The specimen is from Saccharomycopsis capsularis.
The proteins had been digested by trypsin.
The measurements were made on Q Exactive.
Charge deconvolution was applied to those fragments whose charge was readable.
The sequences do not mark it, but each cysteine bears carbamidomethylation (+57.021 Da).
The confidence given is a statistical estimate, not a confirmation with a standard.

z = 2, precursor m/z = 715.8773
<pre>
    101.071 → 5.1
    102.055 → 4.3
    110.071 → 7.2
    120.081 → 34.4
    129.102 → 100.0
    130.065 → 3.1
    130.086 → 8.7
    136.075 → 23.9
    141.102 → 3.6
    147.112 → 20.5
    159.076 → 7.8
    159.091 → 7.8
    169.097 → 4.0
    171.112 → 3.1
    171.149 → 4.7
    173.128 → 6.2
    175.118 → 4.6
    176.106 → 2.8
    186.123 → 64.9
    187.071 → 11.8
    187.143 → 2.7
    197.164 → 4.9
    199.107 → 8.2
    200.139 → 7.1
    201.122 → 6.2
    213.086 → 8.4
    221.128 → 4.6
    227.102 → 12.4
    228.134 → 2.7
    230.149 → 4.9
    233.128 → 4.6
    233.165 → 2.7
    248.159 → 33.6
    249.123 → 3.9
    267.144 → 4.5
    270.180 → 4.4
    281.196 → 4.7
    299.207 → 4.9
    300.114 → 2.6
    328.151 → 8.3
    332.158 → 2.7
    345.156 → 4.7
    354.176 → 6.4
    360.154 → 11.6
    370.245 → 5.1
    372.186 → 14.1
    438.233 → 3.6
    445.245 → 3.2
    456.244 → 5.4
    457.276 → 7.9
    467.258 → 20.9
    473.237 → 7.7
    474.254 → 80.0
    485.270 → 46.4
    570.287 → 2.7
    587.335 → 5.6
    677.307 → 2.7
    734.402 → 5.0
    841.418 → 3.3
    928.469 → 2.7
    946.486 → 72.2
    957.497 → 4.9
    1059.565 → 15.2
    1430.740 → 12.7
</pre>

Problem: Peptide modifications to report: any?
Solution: No, none to report.

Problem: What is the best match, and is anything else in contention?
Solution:
#1 DAGKLPDFLPETK [99%]

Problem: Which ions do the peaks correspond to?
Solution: 129.102 (y1-18); 474.254 (y4); 946.486 (y8); 186.123 (int GK); 485.270 (b5); 120.081 (immonium F); 248.159 (y2); 467.258 (b5-18); 147.112 (y1); 1059.565 (y9); 372.186 (b4); 1430.740 (precursor); 227.102 (int PE); 187.071 (b2); 360.154 (int PDF); 130.086 (y1-17); 213.086 (int PD); 328.151 (int PET); 199.107 (int PE-28); 457.276 (a5); 159.076 (a2); 473.237 (int LPDF); 354.176 (b4-18); 587.335 (y5); 456.244 (y4-18); 370.245 (int AGKL); 734.402 (y6); 230.149 (y2-18); 957.497 (b9); 299.207 (int GKL); 102.055 (immonium E); 928.469 (y8-18); 570.287 (int PDFLP)

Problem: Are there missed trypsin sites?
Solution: 1 found, after K4.

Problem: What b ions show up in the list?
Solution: b2, b4, b5 and b9.

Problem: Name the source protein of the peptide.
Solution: Malate synthase (DASC09_033180, A0AAV5QMI8, Saccharomycopsis crataegensis), residues 63 to 75.

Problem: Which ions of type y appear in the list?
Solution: y1, y2, y4, y5, y6, y8 and y9.